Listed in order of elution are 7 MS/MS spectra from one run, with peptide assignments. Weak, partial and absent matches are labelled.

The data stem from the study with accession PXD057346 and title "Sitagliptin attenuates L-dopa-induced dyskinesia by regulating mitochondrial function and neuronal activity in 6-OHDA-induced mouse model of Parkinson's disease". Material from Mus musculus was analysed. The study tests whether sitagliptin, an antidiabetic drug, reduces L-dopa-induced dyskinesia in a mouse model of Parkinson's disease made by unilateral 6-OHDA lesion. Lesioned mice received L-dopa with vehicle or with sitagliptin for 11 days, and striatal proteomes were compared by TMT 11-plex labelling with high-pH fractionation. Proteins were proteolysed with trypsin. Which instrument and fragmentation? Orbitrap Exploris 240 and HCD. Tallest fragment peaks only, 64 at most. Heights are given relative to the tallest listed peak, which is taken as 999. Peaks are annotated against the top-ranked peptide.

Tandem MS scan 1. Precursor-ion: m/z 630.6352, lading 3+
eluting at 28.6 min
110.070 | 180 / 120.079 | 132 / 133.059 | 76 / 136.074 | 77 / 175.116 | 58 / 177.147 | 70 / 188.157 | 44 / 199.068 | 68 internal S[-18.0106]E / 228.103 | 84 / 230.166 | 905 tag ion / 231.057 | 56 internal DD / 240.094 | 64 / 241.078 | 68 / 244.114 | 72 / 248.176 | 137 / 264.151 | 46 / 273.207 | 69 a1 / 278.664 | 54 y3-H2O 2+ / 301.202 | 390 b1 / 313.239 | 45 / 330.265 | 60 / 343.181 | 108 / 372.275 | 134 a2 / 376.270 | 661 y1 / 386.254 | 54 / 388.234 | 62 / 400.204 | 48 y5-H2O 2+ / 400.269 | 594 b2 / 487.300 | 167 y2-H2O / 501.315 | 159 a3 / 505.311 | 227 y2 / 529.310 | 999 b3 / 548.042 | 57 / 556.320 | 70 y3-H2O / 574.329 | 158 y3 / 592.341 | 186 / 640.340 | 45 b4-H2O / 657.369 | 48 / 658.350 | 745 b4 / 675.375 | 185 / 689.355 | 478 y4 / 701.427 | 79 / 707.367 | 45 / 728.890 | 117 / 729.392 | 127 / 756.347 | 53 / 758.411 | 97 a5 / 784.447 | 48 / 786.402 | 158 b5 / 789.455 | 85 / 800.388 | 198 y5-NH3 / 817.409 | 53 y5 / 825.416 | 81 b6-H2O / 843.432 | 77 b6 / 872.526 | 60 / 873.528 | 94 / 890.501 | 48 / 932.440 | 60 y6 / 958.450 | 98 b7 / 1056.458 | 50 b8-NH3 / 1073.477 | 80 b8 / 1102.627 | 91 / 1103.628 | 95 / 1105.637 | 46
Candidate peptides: {"[+229.1629]-AVEEQGDDQDS[-18.0106]EK[+229.1629]": "weak", "[+229.1629]-AVEEQGDDQD[-18.0106]SEK[+229.1629]": "very weak"}

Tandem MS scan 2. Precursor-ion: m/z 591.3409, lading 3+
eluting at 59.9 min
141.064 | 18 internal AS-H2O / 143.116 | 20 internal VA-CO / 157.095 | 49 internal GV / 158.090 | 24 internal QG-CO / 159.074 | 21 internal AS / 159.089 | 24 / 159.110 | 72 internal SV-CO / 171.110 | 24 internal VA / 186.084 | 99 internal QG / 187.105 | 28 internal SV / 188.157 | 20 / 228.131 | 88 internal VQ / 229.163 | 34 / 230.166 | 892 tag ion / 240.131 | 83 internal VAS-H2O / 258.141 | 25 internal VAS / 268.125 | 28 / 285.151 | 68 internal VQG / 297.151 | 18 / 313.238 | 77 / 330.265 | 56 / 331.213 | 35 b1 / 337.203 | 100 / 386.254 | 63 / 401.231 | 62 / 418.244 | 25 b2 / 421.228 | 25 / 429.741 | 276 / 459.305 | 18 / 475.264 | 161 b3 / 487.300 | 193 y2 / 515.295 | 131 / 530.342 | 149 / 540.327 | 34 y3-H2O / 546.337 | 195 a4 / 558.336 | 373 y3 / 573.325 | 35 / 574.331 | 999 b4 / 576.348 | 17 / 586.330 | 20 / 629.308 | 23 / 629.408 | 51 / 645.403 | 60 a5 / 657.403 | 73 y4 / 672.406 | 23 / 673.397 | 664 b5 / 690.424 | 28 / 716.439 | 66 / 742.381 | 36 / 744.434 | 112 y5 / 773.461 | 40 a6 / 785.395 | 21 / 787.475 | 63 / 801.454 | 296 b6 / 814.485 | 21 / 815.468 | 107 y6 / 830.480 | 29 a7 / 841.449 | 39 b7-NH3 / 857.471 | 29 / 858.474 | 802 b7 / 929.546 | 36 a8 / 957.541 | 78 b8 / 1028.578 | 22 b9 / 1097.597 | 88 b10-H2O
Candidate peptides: {"[+229.1629]-TSGVVQGVASVAE[-18.0106]K[+229.1629]": "strong"}
Modified residues: a TMT 6/10/11-plex tag on the N-terminus, dehydration on E13 and a TMT 6/10/11-plex tag on K14 | Monoisotopic mass: 1771.0245 Da | Explained intensity: 80%

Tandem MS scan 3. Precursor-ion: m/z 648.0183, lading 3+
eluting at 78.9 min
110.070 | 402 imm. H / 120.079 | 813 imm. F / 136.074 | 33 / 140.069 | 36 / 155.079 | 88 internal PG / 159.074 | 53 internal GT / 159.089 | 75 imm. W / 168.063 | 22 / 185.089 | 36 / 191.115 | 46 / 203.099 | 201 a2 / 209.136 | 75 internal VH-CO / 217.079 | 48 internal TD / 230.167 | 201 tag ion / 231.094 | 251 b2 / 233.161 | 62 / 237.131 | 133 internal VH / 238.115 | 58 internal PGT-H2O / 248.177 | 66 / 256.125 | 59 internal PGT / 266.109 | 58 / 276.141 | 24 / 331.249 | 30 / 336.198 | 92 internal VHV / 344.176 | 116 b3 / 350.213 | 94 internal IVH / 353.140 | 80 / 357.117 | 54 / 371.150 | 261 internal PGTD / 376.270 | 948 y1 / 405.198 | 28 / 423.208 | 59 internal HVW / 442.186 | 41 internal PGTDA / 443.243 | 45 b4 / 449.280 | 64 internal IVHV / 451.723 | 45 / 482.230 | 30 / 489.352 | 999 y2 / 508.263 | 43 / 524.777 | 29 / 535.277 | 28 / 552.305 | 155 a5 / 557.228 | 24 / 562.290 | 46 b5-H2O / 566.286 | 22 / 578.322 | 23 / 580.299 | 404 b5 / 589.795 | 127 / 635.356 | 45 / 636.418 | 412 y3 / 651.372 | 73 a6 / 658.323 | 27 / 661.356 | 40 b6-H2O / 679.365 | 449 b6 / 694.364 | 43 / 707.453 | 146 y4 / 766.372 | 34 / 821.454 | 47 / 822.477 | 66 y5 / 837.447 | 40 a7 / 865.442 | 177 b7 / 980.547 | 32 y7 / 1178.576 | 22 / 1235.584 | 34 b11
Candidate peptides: {"TEIVHVWPGTDAFLK[+229.1629]": "very strong"}
Modified residues: a TMT 6/10/11-plex tag on K15 | Monoisotopic mass: 1941.0563 Da | Explained intensity: 86% | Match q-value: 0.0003

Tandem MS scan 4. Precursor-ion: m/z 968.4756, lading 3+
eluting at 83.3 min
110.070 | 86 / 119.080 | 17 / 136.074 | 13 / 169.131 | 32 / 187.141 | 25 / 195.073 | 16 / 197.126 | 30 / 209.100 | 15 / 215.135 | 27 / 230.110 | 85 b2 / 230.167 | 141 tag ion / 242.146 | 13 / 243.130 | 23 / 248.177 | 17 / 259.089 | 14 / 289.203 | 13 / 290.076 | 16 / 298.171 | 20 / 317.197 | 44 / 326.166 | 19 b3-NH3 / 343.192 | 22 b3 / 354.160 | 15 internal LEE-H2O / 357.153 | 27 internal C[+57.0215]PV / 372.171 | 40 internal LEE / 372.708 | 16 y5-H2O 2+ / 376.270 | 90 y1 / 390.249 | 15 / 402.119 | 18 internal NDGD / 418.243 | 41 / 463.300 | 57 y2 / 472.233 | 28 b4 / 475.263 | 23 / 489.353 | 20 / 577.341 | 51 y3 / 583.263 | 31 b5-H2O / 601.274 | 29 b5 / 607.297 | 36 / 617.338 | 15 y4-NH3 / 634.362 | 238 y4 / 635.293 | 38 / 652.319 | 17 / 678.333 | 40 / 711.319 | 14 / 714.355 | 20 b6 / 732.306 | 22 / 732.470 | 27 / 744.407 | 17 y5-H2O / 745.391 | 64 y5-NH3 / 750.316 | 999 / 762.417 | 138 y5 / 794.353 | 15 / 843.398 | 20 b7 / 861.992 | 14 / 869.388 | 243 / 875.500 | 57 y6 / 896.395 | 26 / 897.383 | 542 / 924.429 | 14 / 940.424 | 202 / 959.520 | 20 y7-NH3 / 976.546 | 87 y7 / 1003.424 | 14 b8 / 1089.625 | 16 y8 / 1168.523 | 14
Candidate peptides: {"TQLEEIEC[+57.0215]PVLNDGDTLTIQGNSK[+229.1629]": "very strong"}
Modified residues: carbamidomethylation on C8 and a TMT 6/10/11-plex tag on K24 | Monoisotopic mass: 2902.4433 Da | Explained intensity: 33% | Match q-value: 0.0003

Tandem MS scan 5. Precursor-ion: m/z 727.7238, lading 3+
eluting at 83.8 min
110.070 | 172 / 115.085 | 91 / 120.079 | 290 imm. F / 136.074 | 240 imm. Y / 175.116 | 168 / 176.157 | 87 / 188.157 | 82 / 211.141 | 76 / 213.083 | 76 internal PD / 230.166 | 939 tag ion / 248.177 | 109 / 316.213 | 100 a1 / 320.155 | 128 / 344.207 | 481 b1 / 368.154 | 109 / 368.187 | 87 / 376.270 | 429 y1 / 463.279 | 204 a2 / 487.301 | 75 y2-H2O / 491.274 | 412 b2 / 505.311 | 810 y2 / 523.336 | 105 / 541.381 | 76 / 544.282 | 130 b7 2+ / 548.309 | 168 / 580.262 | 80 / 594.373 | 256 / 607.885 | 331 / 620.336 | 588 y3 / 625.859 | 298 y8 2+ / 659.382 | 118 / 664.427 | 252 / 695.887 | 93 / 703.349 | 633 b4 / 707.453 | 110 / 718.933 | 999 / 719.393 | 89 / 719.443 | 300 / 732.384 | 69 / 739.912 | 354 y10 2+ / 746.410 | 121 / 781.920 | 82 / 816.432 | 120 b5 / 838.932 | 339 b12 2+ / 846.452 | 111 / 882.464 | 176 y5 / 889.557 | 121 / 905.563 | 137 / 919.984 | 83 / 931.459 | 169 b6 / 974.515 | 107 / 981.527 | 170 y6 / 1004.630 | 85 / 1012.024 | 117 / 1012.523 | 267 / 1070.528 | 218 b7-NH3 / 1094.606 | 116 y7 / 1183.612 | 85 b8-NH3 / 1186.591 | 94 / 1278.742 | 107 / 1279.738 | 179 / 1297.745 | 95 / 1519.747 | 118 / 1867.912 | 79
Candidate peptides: {"[+229.1629]-NFPDLDRIVYVN[+0.9840]EK[+229.1629]": "very strong"}
Modified residues: a TMT 6/10/11-plex tag on the N-terminus, deamidation on N12 and a TMT 6/10/11-plex tag on K14 | Monoisotopic mass: 2180.1883 Da | Explained intensity: 55% | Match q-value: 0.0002

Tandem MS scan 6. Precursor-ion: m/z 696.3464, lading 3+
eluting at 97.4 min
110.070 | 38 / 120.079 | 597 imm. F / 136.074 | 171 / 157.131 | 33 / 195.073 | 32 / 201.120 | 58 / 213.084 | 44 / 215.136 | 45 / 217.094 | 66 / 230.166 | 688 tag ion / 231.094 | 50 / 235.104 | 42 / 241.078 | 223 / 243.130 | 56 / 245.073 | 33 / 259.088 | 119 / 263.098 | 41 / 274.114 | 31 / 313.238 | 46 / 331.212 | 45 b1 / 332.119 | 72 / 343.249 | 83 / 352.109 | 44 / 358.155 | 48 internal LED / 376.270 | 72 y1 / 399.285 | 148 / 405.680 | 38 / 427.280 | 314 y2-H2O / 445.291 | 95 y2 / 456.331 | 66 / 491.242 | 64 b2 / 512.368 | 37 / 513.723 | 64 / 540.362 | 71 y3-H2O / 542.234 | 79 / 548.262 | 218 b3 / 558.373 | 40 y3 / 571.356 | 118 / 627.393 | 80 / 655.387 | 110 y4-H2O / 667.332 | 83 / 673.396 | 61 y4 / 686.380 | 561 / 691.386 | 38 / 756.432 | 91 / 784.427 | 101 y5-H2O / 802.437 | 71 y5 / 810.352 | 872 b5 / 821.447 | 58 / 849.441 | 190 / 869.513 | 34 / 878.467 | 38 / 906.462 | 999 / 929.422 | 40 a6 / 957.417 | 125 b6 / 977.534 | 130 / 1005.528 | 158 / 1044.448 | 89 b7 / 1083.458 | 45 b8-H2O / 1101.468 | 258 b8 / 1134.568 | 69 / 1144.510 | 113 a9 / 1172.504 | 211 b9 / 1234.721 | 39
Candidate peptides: {"[+229.1629]-TC[+57.0215]GFDFSGALEDIS[-18.0106]K[+229.1629]": "strong"}
Modified residues: a TMT 6/10/11-plex tag on the N-terminus, carbamidomethylation on C2, dehydration on S14 and a TMT 6/10/11-plex tag on K15 | Monoisotopic mass: 2086.0447 Da | Explained intensity: 49% | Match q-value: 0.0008

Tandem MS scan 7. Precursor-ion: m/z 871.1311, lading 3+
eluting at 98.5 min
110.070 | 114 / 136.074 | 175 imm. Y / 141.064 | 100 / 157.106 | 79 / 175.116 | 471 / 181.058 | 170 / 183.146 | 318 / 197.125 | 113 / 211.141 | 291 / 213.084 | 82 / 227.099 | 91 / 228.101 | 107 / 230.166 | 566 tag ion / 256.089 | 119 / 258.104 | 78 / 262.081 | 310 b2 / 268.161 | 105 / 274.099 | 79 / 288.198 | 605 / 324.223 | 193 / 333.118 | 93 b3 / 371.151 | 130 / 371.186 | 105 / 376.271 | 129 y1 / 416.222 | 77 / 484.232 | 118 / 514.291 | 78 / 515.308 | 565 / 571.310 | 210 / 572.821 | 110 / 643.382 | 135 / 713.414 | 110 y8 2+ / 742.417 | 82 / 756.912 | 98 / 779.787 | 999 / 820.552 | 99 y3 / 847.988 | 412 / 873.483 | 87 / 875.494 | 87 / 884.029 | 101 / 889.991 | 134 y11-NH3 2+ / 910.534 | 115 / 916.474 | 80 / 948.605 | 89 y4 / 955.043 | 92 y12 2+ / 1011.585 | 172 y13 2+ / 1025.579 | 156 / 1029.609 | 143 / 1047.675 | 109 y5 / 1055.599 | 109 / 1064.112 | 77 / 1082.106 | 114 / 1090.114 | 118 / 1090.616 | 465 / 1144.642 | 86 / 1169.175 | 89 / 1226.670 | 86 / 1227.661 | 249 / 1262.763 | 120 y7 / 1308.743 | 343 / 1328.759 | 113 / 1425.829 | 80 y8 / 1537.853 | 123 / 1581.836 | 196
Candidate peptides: {"NM[+15.9949]AEQIIQEIYSQVQSK[+229.1629]K[+229.1629]": "strong"}
Modified residues: oxidation on M2, a TMT 6/10/11-plex tag on K17 and a TMT 6/10/11-plex tag on K18 | Monoisotopic mass: 2610.4093 Da | Explained intensity: 20% | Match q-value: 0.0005